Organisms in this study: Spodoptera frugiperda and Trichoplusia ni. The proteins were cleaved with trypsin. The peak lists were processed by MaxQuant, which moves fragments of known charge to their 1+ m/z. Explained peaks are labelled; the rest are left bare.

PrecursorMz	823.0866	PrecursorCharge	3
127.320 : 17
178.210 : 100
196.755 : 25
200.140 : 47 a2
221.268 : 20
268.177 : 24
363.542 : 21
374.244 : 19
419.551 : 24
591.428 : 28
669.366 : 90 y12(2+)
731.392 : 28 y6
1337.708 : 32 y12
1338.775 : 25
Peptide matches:
#1 NIDDVEETLTPPELAVLQDVEK - 60%